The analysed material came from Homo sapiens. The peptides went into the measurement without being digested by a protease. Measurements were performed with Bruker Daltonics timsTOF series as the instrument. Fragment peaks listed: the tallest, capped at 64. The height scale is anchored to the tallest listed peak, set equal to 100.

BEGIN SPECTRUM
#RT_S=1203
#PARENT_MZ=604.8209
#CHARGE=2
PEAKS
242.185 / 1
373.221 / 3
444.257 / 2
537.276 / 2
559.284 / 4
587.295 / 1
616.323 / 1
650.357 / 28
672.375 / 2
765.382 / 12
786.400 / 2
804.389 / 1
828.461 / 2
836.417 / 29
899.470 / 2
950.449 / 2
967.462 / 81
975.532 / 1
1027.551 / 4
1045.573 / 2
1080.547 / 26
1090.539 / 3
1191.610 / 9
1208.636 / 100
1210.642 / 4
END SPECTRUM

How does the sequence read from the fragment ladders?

For precursor m/z 604.8209 and charge 2+: neutral mass 1207.627 Da.

y ladder, starting at 19.018 for water plus a proton, read from the C-terminus:
y? 537.276: +518.258 = an unresolved gap
y? 650.357: +113.081 = L/I
y? 765.382: +115.025 = D
y? 836.417: +71.035 = A
y? 967.462: +131.045 = M
y? 1080.547: +113.085 = L/I
Remainder from the last y ion to MH+: 128.09 = K

b ladder (N-terminus first), start = proton (1.007):
b2 242.185: +241.178 = a gap that could be K + L/I
b3 373.221: +131.036 = M
b4 444.257: +71.036 = A
b5 559.284: +115.027 = D
b6 672.375: +113.091 = L/I
b7 828.461: +156.086 = R
b9 1027.551: +199.090 = a gap that could be A + Q
Last b ion to MH+ minus water: 163.07 = Y

Combined: KLMADLR{199.090}Y. These steps give only the mass of each gap. Leu and Ile weigh the same, so both are written L.

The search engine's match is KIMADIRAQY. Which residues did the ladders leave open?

Gap 199.090 -> AQ (199.096)
Calculated mass 1207.638 Da; observed 1207.627 Da.

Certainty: secure
Fragment ions:
242.185: b2
373.221: b3
444.257: b4
537.276: y4
559.284: b5
650.357: y5
672.375: b6
765.382: y6
828.461: b7
836.417: y7
950.449: y8-NH3
967.462: y8
1027.551: b9
1080.547: y9
1208.636: p